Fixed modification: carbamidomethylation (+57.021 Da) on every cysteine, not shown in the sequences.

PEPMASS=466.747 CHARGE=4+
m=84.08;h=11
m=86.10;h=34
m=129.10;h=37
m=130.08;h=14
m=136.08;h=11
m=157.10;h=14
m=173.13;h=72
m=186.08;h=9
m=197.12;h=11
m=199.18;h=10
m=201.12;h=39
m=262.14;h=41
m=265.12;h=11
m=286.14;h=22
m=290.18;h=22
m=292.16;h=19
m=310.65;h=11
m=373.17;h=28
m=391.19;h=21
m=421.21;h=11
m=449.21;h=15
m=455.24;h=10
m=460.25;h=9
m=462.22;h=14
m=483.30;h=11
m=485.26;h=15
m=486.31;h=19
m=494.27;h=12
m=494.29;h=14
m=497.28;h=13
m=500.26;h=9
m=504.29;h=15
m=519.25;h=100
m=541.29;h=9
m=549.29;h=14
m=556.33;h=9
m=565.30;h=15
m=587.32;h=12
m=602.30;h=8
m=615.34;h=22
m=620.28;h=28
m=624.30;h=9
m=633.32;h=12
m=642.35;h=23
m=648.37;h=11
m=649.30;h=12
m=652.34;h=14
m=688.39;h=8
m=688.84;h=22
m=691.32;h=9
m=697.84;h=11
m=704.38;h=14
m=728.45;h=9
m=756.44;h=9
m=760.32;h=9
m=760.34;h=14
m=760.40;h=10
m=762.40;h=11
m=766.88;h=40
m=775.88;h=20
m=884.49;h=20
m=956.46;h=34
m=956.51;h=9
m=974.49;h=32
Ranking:
1. SLIGVEYKPVSATGAEDK | confident, 99%
Modifications: none | Chemical formula: C82H134N20O29 | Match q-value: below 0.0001 | Taxon: Homo sapiens
Ion assignments:
84.08  imm K-NH3
86.10  imm L/I
129.10  y1-H2O
130.08  y1-NH3
136.08  imm Y
157.10  int(GV)
173.13  a2
201.12  b2
262.14  y2
292.16  int(YK)
310.65  y6^2
373.17  y3-H2O
391.19  y3
462.22  y4
494.27  b9^2
519.25  y5
587.32  b11^2
620.28  y6
624.30  y12-H2O^2
633.32  y12^2
688.84  y13-H2O^2
691.32  y7
697.84  y13^2
760.34  y8-H2O
762.40  b7
766.88  y15-H2O^2
775.88  y15^2
956.46  y10-H2O
974.49  y10

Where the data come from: The sample material stems from Homo sapiens. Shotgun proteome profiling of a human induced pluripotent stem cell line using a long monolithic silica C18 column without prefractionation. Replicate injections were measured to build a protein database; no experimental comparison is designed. Experimental condition: material: induced pluripotent stem cells; strain: 32R1-P32. Digest: trypsin. Data acquired on TripleTOF 5600.